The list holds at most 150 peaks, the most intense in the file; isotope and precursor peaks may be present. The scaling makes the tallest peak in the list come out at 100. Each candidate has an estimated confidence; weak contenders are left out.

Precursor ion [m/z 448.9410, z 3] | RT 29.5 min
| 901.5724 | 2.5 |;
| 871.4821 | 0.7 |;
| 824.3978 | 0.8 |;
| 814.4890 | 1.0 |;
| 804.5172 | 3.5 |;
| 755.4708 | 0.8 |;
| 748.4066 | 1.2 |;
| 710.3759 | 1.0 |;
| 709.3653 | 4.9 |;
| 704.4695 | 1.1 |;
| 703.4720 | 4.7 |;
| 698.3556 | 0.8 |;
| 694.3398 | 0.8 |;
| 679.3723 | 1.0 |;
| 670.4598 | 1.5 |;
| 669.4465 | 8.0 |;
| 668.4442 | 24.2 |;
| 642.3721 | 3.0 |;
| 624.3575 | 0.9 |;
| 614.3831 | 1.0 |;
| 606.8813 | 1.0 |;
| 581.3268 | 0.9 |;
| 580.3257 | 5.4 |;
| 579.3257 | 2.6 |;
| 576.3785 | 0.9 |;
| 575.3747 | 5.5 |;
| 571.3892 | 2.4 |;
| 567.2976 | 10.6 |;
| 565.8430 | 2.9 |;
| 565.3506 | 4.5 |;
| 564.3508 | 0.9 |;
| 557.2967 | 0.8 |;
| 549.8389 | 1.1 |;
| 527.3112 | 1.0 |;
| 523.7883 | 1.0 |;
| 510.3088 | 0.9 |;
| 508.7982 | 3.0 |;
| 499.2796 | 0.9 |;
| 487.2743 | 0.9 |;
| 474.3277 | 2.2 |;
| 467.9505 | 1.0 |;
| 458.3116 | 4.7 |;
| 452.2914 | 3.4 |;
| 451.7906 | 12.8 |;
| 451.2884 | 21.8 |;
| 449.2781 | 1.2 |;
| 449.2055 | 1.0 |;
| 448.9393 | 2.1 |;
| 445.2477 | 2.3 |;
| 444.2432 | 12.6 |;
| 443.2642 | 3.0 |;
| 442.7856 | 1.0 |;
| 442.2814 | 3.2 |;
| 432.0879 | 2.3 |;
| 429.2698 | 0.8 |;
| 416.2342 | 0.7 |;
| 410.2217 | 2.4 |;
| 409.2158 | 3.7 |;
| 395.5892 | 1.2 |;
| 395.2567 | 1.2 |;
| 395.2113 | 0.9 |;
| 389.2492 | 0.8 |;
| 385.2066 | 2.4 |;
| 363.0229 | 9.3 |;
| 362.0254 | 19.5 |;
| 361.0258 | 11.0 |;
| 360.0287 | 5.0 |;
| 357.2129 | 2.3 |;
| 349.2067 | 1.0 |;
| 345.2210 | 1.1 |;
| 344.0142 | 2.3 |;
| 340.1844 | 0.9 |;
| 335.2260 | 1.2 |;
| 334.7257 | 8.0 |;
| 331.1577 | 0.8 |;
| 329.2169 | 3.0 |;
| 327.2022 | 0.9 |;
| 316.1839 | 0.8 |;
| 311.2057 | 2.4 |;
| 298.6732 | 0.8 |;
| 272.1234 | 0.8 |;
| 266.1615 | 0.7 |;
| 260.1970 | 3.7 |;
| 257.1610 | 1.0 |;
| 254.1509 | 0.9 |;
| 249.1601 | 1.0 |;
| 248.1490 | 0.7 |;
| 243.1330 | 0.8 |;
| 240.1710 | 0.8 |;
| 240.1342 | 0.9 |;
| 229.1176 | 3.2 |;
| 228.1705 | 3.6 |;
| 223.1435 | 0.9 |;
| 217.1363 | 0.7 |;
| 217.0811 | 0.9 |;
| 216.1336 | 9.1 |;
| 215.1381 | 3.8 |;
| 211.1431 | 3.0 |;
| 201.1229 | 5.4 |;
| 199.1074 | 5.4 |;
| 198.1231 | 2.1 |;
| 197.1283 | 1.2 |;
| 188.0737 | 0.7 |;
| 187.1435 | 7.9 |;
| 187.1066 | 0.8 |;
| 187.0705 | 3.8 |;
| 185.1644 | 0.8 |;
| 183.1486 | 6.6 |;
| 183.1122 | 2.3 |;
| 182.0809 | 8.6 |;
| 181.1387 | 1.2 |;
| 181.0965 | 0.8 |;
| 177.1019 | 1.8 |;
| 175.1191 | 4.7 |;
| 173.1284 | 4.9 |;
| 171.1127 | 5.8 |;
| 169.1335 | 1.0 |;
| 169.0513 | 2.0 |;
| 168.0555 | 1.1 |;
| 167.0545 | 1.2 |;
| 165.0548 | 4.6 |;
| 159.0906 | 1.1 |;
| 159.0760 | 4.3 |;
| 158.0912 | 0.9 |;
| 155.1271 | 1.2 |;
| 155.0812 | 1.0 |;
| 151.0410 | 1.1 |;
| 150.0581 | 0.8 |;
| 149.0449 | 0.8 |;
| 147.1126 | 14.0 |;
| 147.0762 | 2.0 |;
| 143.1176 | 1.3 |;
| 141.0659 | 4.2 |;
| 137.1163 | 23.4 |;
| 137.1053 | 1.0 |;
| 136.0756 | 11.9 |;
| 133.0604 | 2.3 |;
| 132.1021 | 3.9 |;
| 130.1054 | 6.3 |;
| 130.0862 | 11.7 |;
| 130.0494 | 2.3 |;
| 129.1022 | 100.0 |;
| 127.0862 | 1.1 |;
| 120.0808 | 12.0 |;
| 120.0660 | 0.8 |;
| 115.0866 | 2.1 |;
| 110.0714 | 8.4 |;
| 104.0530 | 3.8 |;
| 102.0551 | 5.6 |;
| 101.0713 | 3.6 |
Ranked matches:
#1 SKLDPTKTTLLK (0.99)
Monoisotopic mass: 1343.8024 Da | Explained intensity: 42% | Backbone bonds with an ion: 10 of 11 | Source protein: Protein NDRG1 (NDRG1, Q92597) | Neutral mass: 1343.801 Da | Residues the ladder does not order: S1-K2
Fragment assignments:
129.10,y1-H2O
451.29,y8^2+
147.11,y1
451.79,y8^2+ 13C
444.24,b4
130.09,y1-NH3
216.13,b2
187.14,y3^2+
130.11,y1-H2O 13C
575.37,y5
199.11,b2-NH3
703.47,y6
260.20,y2
804.52,y7
452.29,y8^2+ 13C2
442.28,y8-H2O^2+
443.26,p-NH3^3+
329.22,b3
508.80,y9^2+
901.57,y8
311.21,b3-H2O
357.21,KLD internal
445.25,b4 13C
474.33,y4
448.94,p^3+
198.12,b2-H2O
449.28,p^3+ 13C
704.47,y6 13C
442.79,y8-H2O^2+ 13C
576.38,y5 13C
327.20,PTK internal
316.18,TTL internal
429.27,TTLL internal
871.48,b8
217.14,b2 13C

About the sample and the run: Derived from Homo sapiens. The study combines limited proteolysis with SILAC to find proteins whose conformation differs between the non-tumorigenic breast epithelial cell line MCF-10A and the breast cancer cell line MCF-7. Lysates from the two labelled cell lines were mixed and digested either with proteinase K then trypsin, or with trypsin alone. MCF-7 versus MCF-7 mixes served as a null control. The method of fragmentation was HCD.